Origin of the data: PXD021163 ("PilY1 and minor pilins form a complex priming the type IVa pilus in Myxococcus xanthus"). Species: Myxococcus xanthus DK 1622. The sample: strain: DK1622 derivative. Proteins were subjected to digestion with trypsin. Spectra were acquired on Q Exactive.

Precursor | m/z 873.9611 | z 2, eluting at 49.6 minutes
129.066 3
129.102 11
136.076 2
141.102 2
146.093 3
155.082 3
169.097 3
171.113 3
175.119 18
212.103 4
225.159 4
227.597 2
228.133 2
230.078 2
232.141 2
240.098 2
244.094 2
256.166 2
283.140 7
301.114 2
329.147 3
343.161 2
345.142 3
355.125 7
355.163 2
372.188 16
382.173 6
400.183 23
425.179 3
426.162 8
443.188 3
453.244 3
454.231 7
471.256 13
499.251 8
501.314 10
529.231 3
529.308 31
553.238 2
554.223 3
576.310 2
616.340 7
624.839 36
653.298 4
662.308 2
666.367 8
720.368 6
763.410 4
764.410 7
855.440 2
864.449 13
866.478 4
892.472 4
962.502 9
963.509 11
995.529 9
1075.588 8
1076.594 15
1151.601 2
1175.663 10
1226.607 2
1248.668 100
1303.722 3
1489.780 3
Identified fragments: internal AG at 129.066, internal PG at 155.082, b2 at 171.113, y1 at 175.119, b3 at 228.133, internal GDG at 230.078, y2 at 232.141, internal AGD at 244.094, internal AGDG at 301.114, internal GDGV at 329.147, b4 at 343.161, a5 at 372.188, b5-H2O at 382.173, b5 at 400.183, a6 at 471.256, b6 at 499.251, y5 at 529.308, y11²⁺ at 576.310, y12²⁺ at 624.839, y6 at 666.367, y8 at 866.478, y9 at 995.529, y10-H2O at 1076.594, y12 at 1248.668
Proposed sequence: VAGDGVPGVESLHPISGR (0.99)
Modifications: none
Chemical formula: C75H123N23O25
Theoretical neutral mass: 1745.9060 Da
Precursor error: +0.9 ppm
Protein's organism: Myxococcus xanthus
Precursor neutral mass: 1745.908 Da